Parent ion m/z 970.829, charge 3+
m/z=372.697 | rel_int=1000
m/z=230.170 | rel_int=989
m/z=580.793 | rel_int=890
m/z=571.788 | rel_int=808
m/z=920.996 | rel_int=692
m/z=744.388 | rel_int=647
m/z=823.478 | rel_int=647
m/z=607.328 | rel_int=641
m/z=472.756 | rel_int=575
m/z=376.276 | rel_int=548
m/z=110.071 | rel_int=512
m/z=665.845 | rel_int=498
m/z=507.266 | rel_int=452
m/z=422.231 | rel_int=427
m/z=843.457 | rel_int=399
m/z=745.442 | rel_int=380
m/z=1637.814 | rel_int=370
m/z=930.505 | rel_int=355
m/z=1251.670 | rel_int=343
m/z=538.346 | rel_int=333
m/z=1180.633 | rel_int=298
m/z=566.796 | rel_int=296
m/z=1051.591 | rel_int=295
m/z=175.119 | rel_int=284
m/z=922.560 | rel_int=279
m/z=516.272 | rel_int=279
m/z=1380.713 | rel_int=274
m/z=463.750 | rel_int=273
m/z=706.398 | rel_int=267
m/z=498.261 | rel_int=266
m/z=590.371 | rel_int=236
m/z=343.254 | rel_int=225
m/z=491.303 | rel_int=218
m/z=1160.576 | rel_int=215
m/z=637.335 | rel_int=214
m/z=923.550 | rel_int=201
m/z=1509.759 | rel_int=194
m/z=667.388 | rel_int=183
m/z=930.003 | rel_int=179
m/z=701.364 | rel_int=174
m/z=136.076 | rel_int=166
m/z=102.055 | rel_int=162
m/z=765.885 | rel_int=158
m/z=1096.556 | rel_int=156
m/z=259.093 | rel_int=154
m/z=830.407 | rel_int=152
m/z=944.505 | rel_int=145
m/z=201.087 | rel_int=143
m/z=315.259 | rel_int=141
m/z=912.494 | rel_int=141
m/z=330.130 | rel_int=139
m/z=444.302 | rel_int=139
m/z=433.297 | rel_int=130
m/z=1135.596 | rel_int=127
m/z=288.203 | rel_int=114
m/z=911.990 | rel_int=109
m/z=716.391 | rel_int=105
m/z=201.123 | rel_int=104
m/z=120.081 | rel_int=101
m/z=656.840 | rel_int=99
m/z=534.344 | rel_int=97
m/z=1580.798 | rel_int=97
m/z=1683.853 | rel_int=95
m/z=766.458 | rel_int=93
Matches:
* (tmt)-TFEHVTSEIGAEEAEEVGVEHLLR: 99%
Modifications: a TMT 6/10/11-plex tag on the N-terminus | Elemental formula: C124[13C]4H201N32[15N]O44 | Theoretical neutral mass: 2909.4610 Da | Matched intensity: 72% | Taxon: Rattus norvegicus | Observed mass: 2909.465 Da | Order not fixed by the main ion series: T1-E3, E16-V17, H21-L22
Peak identities: 175.119 [y1+ +R], 288.203 [y2+ +L], 538.346 [y4+ +HL], 667.388 [y5+ +E], 766.458 [y6+ +V], 823.478 [y7+ +G], 1051.591 [y9+ +EV], 1180.633 [y10+ +E], 1251.670 [y11+ +A], 1380.713 [y12+ +E], 1509.759 [y13+ +E], 1580.798 [y14+ +A], 1637.814 [y15+ +G], 607.328 [b3+ +(tmt)-TFE], 744.388 [b4+ +H], 372.697 [b4++], 843.457 [b5+ +V], 422.231 [b5++], 944.505 [b6+ +T], 472.756 [b6++], 516.272 [b7++ +S], 1160.576 [b8+ +E], 580.793 [b8++], 637.335 [b9++ +I], 665.845 [b10++ +G], 701.364 [b11++ +A], 765.885 [b12++ +E], 830.407 [b13++ +E], 463.750 [b6-H2O++], 507.266 [b7-H2O++], 571.788 [b8-H2O++], 656.840 [b10-H2O++], 716.391 [a4+], 201.087 [internal AE], 201.123 [internal VT], 259.093 [internal EE], 330.130 [internal AEE], 102.055 [imm. E], 110.071 [imm. H], 120.081 [imm. F], 230.170 [intact tag]

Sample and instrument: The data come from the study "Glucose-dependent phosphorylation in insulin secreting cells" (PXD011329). Origin (species): Rattus norvegicus. The sample: strain: INS-1E; material: cell lysate; medium: Krebs-Ringer bicarbonate HEPES buffer; extract: TiO2 phosphopeptide-enriched; multiplexed conditions: high glucose 16.7 mM and low glucose 2.5 mM at 5, 30 and 60 min. Proteins were proteolysed with trypsin. The mass spectrometer was LTQ Orbitrap Elite.